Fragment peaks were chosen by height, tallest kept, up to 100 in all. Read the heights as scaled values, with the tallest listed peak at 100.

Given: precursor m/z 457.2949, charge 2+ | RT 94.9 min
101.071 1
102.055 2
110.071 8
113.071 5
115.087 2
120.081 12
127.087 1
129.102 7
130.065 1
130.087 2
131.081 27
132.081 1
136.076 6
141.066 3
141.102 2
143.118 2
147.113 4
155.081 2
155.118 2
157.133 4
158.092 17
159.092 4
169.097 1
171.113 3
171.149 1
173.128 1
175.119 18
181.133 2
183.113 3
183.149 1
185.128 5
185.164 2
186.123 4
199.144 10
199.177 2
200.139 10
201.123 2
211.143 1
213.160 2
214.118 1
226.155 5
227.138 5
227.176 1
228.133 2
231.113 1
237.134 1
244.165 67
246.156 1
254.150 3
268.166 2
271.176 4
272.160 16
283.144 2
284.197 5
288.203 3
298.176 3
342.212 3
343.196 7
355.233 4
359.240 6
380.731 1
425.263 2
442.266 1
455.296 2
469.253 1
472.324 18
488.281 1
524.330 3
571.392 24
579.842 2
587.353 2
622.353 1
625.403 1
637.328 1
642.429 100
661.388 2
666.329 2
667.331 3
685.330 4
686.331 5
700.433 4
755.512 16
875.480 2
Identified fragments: [(175.119, "y1+ +R"), (288.203, "y2+ +L"), (359.240, "y3+ +A"), (472.324, "y4+ +L"), (571.392, "y5+ +V"), (642.429, "y6+ +A"), (755.512, "y7+ +L"), (272.160, "b2+ +(+57.02)-TL"), (343.196, "b3+ +A"), (442.266, "b4+ +V"), (158.092, "y1-NH3+"), (271.176, "y2-NH3+"), (342.212, "y3-NH3+"), (455.296, "y4-NH3+"), (625.403, "y6-NH3+"), (254.150, "b2-H2O+"), (131.081, "a1+"), (244.165, "a2+"), (143.118, "int(AV-CO)"), (157.133, "int(LA-CO)"), (171.113, "int(AV)"), (185.128, "int(LA)"), (185.164, "int(VL-CO)"), (213.160, "int(VL)"), (284.197, "int(LAV)"), (355.233, "int(AVLA)")]
Possible identities:
1) (+57.02)-TLAVLALR (85%)
Modified residues: carbamidomethylation on the N-terminus
Elemental formula: C41H76N12O11
Monoisotopic mass: 912.5757 Da
Error: -0.4 ppm
Matched intensity: 69%
Bond coverage: 7 of 7
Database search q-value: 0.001
Taxon: Mus musculus

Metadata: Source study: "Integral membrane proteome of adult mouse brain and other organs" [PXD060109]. The sample under study is from Mus musculus. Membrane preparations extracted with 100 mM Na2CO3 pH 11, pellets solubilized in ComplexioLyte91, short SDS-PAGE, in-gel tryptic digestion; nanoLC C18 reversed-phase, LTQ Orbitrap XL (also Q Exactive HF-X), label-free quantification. The sample: genotype: wild type; material: lung; extract: integral membrane fraction (carbonate-extracted); time: adult. The protease used was trypsin.